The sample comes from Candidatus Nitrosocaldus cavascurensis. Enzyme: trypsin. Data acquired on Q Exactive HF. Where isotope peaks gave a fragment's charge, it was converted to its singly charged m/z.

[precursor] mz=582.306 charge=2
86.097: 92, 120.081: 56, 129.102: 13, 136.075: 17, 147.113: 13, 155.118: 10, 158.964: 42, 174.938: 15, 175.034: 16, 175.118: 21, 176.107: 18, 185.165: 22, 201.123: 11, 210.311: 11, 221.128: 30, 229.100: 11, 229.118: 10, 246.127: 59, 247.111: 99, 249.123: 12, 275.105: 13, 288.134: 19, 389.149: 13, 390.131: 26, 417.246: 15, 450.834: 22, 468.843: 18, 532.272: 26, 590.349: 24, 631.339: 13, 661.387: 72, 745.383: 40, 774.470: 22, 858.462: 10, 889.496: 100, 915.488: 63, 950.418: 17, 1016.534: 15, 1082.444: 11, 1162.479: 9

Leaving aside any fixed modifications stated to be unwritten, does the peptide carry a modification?
No, there is none to report.

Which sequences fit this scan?
- FTGLNVDLER (high, 99%)

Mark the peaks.
mz,ion
175.12,y1
417.25,y3
532.27,y4
631.34,y5
745.38,y6
858.46,y7
915.49,y8
1016.53,y9
249.12,b2
288.13,b3-18
221.13,a2
86.10,immonium L/I
120.08,immonium F

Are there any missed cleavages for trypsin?
No.

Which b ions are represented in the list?
b2.